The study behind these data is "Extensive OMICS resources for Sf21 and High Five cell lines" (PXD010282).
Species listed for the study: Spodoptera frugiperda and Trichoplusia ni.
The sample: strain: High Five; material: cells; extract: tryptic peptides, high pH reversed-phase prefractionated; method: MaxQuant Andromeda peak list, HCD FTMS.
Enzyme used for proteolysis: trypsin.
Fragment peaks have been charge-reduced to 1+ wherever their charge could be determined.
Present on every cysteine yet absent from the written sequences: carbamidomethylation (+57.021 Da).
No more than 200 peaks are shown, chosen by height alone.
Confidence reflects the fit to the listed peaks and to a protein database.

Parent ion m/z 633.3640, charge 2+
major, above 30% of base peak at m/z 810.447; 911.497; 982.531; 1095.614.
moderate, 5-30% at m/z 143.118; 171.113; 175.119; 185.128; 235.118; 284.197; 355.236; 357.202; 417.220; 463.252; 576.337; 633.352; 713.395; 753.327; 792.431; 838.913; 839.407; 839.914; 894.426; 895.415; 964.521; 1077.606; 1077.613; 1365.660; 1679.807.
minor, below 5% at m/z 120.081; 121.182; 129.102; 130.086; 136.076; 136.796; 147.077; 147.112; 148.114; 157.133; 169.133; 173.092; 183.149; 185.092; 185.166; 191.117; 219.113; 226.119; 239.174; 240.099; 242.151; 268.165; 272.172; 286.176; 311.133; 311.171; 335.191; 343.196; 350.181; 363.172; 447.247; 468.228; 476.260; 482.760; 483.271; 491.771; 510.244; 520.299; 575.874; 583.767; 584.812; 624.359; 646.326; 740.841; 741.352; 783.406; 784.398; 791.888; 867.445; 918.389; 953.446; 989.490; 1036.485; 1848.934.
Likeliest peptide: AVIATPHLGASTK
ID confidence: 99%
Molecular formula: C56H96N16O17
Error: -0.4 ppm
Intensity explained: 65%
Bond coverage: 9 of 12
Measured neutral mass: 1264.713 Da
Annotation:
147.112: y1
335.191: y3
463.252: y5
576.337: y6
713.395: y7
357.202: y7^2+
810.447: y8
911.497: y9
982.531: y10
491.771: y10^2+
1095.614: y11
171.113: b2
284.197: b3
355.236: b4
129.102: y1-18
130.086: y1-17
792.431: y8-18
447.247: y9-18^2+
964.521: y10-18
482.760: y10-18^2+
1077.606: y11-18
143.118: a2
624.359: precursor-18^2+
157.133: int(IA-28)
173.092: int(AT)
185.128: int(IA)
235.118: int(PH)
242.151: int(LGA)
268.165: int(IAT-18)
286.176: int(IAT)
476.260: int(PHLGA)
148.114: y1 13C